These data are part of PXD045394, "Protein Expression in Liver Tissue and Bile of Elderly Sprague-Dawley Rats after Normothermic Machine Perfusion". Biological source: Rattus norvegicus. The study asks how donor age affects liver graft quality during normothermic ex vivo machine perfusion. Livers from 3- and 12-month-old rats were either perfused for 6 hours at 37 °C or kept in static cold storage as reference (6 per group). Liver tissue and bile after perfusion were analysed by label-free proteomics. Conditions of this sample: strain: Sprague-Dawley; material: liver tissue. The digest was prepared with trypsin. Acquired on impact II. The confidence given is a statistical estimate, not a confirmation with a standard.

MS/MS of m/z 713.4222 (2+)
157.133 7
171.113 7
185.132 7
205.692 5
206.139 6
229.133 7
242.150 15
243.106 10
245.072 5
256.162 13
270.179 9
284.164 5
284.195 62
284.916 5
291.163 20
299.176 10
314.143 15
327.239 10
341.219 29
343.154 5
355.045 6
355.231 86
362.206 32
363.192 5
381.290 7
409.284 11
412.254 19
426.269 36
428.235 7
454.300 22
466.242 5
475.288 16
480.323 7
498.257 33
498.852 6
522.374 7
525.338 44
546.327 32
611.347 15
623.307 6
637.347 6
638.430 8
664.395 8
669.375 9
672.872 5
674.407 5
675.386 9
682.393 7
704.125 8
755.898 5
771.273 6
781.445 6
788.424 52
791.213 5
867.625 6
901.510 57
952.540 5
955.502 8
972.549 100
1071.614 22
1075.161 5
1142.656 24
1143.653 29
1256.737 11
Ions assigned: y3 = 291.16, y4 = 362.21, y5 = 475.29, y6 = 546.33, y8 = 788.42, y9 = 901.51, y10 = 972.55, y11 = 1071.61, y12 = 1142.66, b2 = 171.11, b3 = 284.20, b4 = 355.23, b5 = 454.30, b6 = 525.34, b7 = 638.43, y10-NH3 = 955.50, a4 = 327.24, internal-AVA = 242.15, internal-NQA = 314.14, y12 iso1 = 1143.65
Peptide call: VAIAVAINQAIASGK
Confidence in the match: firm, 99%
PTMs: none
Molecular formula: C63H112N18O19
Theoretical neutral mass: 1424.8351 Da
Bonds covered: 10 of 14
Species: Rattus norvegicus
Precursor neutral mass: 1424.830 Da
Stretches of unproven order: V1-A2, N8-Q9, S13-K15